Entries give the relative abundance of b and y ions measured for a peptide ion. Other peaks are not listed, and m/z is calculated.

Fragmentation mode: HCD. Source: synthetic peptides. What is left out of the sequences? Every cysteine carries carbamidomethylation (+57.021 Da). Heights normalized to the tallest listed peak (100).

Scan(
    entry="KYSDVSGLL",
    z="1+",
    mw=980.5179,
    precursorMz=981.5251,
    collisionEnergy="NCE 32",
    mz=[292.166, 379.198, 494.225, 593.293, 680.325, 737.346, 850.430],
    rel=[18, 24, 91, 74, 40, 28, 100],
    assignment=["b2", "b3", "b4", "b5", "b6", "b7", "b8"]
)

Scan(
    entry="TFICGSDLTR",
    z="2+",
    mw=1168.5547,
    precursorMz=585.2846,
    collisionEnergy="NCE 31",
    mz=[175.119, 249.123, 276.167, 362.207, 389.251, 404.685, 461.227, 504.278, 522.238, 534.761, 591.310, 648.331, 808.362, 921.446, 1068.514],
    rel=[5, 57, 2, 6, 9, 10, 10, 2, 1, 1, 6, 51, 100, 69, 2],
    assignment=["y1", "b2", "y2", "b3", "y3", "y7^2+", "y8^2+", "y4", "b4", "y9^2+", "y5", "y6", "y7", "y8", "y9"]
)

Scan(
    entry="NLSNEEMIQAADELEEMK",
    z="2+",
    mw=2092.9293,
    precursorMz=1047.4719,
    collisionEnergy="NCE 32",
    mz=[147.113, 228.134, 278.153, 315.166, 407.196, 429.209, 536.238, 558.252, 649.323, 687.294, 778.365, 818.335, 893.392, 931.419, 964.429, 1035.466, 1130.515, 1163.525, 1276.609, 1407.649, 1536.692, 1665.735, 1779.778, 1866.810],
    rel=[14, 58, 25, 15, 17, 8, 35, 23, 37, 23, 40, 17, 39, 5, 70, 100, 7, 81, 74, 52, 32, 16, 11, 12],
    assignment=["y1", "b2", "y2", "b3", "y3", "b4", "y4", "b5", "y5", "b6", "y6", "b7", "y7", "b8", "y8", "y9", "b10", "y10", "y11", "y12", "y13", "y14", "y15", "y16"]
)

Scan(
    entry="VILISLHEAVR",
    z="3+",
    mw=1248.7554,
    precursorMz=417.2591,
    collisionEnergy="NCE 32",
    mz=[175.119, 213.160, 274.187, 306.167, 326.244, 345.224, 362.709, 406.225, 462.767, 474.267, 519.309, 575.851, 611.326, 724.410, 811.442, 924.526, 1037.610],
    rel=[12, 19, 3, 51, 2, 16, 11, 35, 23, 32, 13, 1, 52, 16, 100, 17, 1],
    assignment=["y1", "b2", "y2", "y5^2+", "b3", "y3", "y6^2+", "y7^2+", "y8^2+", "y4", "y9^2+", "y10^2+", "y5", "y6", "y7", "y8", "y9"]
)

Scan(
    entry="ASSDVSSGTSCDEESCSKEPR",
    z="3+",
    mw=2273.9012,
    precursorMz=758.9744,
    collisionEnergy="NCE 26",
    mz=[159.076, 246.108, 272.172, 361.135, 401.214, 432.206, 460.204, 547.236, 561.248, 634.268, 698.777, 742.293, 776.372, 792.817, 821.328, 863.404, 864.844, 908.360, 957.894, 1002.376, 1015.407, 1058.923, 1102.439, 1121.489, 1236.516, 1396.547, 1483.579],
    rel=[7, 1, 8, 10, 1, 7, 8, 2, 1, 1, 3, 6, 1, 6, 22, 1, 36, 100, 18, 1, 15, 18, 2, 1, 1, 1, 1],
    assignment=["b2", "b3", "y2", "b4", "y3", "y7^2+", "b5", "b6", "y9^2+", "b7", "y11^2+", "y12^2+", "y6", "y13^2+", "y14^2+", "y7", "y15^2+", "y16^2+", "y17^2+", "b19^2+", "y18^2+", "y19^2+", "y20^2+", "y9", "y10", "y11", "y12"]
)

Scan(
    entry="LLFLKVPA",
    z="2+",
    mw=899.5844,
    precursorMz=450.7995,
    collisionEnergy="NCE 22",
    mz=[187.108, 227.175, 286.176, 337.715, 357.749, 374.244, 394.257, 406.276, 414.271, 487.328, 527.355, 615.423, 674.424, 714.491, 787.508],
    rel=[21, 70, 4, 17, 1, 8, 7, 2, 9, 2, 20, 2, 100, 17, 9],
    assignment=["y2", "b2", "y3", "y6^2+", "b6^2+", "b3", "y7^2+", "b7^2+", "y4", "b4", "y5", "b5", "y6", "b6", "y7"]
)

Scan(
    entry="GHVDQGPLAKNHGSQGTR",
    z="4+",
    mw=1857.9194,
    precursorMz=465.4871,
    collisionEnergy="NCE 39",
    mz=[175.119, 195.088, 294.156, 333.188, 371.683, 409.183, 422.562, 428.705, 461.247, 492.752, 528.271, 537.242, 548.279, 584.813, 594.263, 605.300, 633.339, 661.850, 742.359, 856.402, 984.497, 1055.534],
    rel=[22, 100, 26, 20, 17, 23, 9, 17, 21, 18, 37, 7, 27, 16, 54, 74, 12, 11, 39, 35, 7, 9],
    assignment=["y1", "b2", "b3", "y3", "y7^2+", "b4", "y12^3+", "y8^2+", "y4", "y9^2+", "y10^2+", "b5", "y5", "y11^2+", "b6", "y6", "y12^2+", "y13^2+", "y7", "y8", "y9", "y10"]
)

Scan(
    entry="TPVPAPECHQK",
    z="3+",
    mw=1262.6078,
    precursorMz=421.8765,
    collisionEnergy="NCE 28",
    mz=[147.113, 199.108, 286.634, 298.176, 399.682, 412.230, 435.200, 466.266, 483.727, 495.229, 533.261, 559.258, 572.261, 581.787, 701.304, 798.356, 869.393, 966.446],
    rel=[7, 18, 4, 13, 55, 4, 11, 6, 100, 4, 19, 8, 8, 6, 5, 42, 5, 9],
    assignment=["y1", "b2", "y4^2+", "b3", "y6^2+", "y3", "y7^2+", "b5", "y8^2+", "b9^2+", "y9^2+", "b10^2+", "y4", "y10^2+", "y5", "y6", "y7", "y8"]
)

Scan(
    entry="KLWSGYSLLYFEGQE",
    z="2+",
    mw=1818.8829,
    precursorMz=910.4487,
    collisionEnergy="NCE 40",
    mz=[148.060, 242.186, 276.119, 333.140, 428.266, 462.183, 515.298, 572.319, 609.251, 735.382, 744.382, 822.414, 935.499, 1048.583, 1211.646],
    rel=[61, 32, 53, 39, 53, 27, 25, 21, 7, 49, 9, 58, 100, 100, 30],
    assignment=["y1", "b2", "y2", "y3", "b3", "y4", "b4", "b5", "y5", "b6", "b12^2+", "b7", "b8", "b9", "b10"]
)

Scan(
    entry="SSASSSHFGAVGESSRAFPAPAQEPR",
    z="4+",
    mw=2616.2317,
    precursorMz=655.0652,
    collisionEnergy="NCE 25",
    mz=[175.071, 175.119, 246.108, 265.140, 272.172, 333.140, 349.185, 401.214, 424.680, 433.230, 460.199, 506.764, 509.733, 512.234, 529.273, 535.913, 538.244, 566.957, 584.936, 600.310, 602.765, 617.287, 620.333, 640.966, 663.849, 697.363, 704.352, 707.365, 733.363, 762.373, 768.400, 771.887, 791.384, 800.397, 803.366, 815.063, 844.074, 849.932, 865.453, 876.900, 885.450, 913.961, 919.390, 925.427, 960.945, 987.495, 1018.459],
    rel=[28, 2, 3, 1, 18, 4, 100, 5, 1, 8, 4, 1, 4, 3, 19, 8, 2, 1, 4, 17, 2, 7, 2, 4, 3, 82, 4, 12, 6, 14, 5, 7, 46, 46, 18, 73, 9, 8, 6, 50, 2, 6, 11, 3, 52, 5, 5],
    assignment=["b2", "y1", "b3", "y4^2+", "y2", "b4", "y6^2+", "y3", "b9^2+", "y8^2+", "b10^2+", "y9^2+", "b11^2+", "b16^3+", "y4", "b17^3+", "b12^2+", "y16^3+", "b18^3+", "y5", "b13^2+", "b19^3+", "y11^2+", "b20^3+", "y12^2+", "y6", "y20^3+", "y13^2+", "y21^3+", "y22^3+", "y7", "y14^2+", "y23^3+", "y15^2+", "b17^2+", "y24^3+", "y25^3+", "y16^2+", "y8", "b18^2+", "y17^2+", "y18^2+", "b10", "b19^2+", "b20^2+", "y19^2+", "b11"]
)

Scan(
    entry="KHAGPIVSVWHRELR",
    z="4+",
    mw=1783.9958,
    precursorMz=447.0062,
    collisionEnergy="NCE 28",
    mz=[113.071, 175.119, 197.614, 246.140, 266.161, 287.177, 288.203, 299.500, 302.682, 332.523, 337.198, 352.216, 355.706, 361.533, 394.220, 394.556, 395.732, 417.246, 448.746, 464.602, 483.609, 491.272, 498.280, 541.796, 552.974, 573.347, 591.331, 604.357, 606.835, 647.873, 696.399, 703.425, 724.910, 760.428, 790.457],
    rel=[1, 3, 1, 11, 2, 1, 8, 1, 10, 1, 1, 5, 3, 5, 6, 5, 1, 1, 14, 3, 1, 2, 12, 100, 7, 1, 65, 18, 1, 7, 1, 1, 1, 1, 1],
    assignment=["b3^3+", "y1", "b4^2+", "b5^2+", "b2", "y4^2+", "y2", "y6^3+", "b6^2+", "y7^3+", "b3", "b7^2+", "y5^2+", "y8^3+", "b4", "y9^3+", "b8^2+", "y3", "y6^2+", "y11^3+", "y12^3+", "b5", "y7^2+", "y8^2+", "y14^3+", "y4", "y9^2+", "b6", "b11^2+", "y10^2+", "y11^2+", "b7", "y12^2+", "y13^2+", "b8"]
)

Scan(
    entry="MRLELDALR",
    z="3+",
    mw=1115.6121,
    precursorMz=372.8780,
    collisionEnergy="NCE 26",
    mz=[175.119, 180.124, 201.120, 237.637, 265.641, 288.149, 288.203, 294.179, 322.183, 359.240, 379.697, 401.233, 474.267, 493.293, 530.276, 587.351, 643.360, 716.394, 758.387, 829.424],
    rel=[19, 2, 3, 3, 9, 14, 26, 2, 2, 59, 2, 10, 98, 14, 100, 18, 15, 1, 9, 1],
    assignment=["y1", "y3^2+", "b3^2+", "y4^2+", "b4^2+", "b2", "y2", "y5^2+", "b5^2+", "y3", "b6^2+", "b3", "y4", "y8^2+", "b4", "y5", "b5", "y6", "b6", "b7"]
)

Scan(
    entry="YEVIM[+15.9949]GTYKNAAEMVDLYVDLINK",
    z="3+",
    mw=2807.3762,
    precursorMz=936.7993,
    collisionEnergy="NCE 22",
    mz=[147.113, 261.156, 293.113, 374.240, 392.182, 487.324, 505.266, 602.351, 608.289, 643.808, 652.301, 661.855, 679.326, 701.419, 726.376, 743.848, 809.368, 810.370, 858.902, 864.483, 916.416, 972.958, 977.567, 1054.489, 1079.048, 1092.594, 1104.024, 1152.566, 1191.662, 1209.108, 1218.079, 1274.621, 1286.609, 1322.702, 1331.643, 1357.646],
    rel=[7, 33, 18, 14, 19, 14, 11, 29, 6, 10, 11, 6, 20, 48, 9, 71, 67, 19, 52, 76, 71, 36, 36, 17, 9, 100, 7, 23, 42, 9, 11, 10, 6, 16, 7, 10],
    assignment=["y1", "y2", "b2", "y3", "b3", "y4", "b4", "y5", "b10^2+", "b11^2+", "b5", "y11^2+", "b12^2+", "y6", "y12^2+", "b13^2+", "b14^2+", "b7", "b15^2+", "y7", "b16^2+", "b17^2+", "y8", "b18^2+", "y19^2+", "y9", "b19^2+", "y20^2+", "y10", "y21^2+", "b21^2+", "b22^2+", "b11", "y11", "b23^2+", "b12"]
)

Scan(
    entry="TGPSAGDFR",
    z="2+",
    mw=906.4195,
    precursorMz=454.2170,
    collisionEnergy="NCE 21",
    mz=[159.076, 175.119, 256.129, 322.187, 326.656, 343.161, 375.182, 403.693, 414.198, 437.214, 494.236, 565.273, 586.247, 652.305, 749.358, 806.379],
    rel=[5, 1, 2, 13, 1, 2, 100, 12, 4, 1, 14, 8, 3, 9, 8, 3],
    assignment=["b2", "y1", "b3", "y2", "y6^2+", "b4", "y7^2+", "y8^2+", "b5", "y3", "y4", "y5", "b7", "y6", "y7", "y8"]
)